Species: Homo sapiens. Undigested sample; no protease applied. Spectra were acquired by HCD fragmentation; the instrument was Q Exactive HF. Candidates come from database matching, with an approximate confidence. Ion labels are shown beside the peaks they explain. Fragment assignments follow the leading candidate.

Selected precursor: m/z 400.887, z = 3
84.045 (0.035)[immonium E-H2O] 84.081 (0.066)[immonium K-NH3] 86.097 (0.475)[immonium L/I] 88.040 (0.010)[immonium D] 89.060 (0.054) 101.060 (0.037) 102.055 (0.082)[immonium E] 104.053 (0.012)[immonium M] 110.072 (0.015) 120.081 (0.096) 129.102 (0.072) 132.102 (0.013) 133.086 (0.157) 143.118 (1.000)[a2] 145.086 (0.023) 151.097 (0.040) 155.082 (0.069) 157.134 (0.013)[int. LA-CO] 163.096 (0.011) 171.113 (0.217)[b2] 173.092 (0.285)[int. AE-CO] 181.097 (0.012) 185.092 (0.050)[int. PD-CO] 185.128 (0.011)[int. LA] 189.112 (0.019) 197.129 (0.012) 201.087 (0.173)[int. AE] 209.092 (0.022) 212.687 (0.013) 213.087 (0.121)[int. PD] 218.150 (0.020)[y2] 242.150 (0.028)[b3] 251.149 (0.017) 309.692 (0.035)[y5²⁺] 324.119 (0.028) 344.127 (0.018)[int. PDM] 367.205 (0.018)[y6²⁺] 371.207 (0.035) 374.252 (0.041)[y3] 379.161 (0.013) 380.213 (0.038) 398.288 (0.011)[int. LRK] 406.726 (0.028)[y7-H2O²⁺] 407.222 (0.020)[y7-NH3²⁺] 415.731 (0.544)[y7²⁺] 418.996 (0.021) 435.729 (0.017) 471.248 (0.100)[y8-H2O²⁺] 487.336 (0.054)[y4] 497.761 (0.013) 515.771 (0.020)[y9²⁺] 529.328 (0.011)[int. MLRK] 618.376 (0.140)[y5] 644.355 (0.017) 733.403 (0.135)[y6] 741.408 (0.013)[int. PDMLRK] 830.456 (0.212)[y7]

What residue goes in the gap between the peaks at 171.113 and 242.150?
The step is 71.037; alanine (A) has residue mass 71.037 and matches it.

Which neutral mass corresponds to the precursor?
1199.639 Da. Working: subtract the proton mass 1.00728 from the m/z, then multiply by 3.

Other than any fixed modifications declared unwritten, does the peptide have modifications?
No, there is none to report.

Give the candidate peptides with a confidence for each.
GLAEPDMLRKA
Conf.: 99%
Other candidates: n/a

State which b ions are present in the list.
b2 and b3.

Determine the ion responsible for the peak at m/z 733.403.
m/z: 733.403 | Ion: y6 | Description: the last 6 residues (DMLRKA), charge 1+

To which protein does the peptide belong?
Origin recognition complex subunit 6 (ORC6, Q9Y5N6), residues 14 to 24.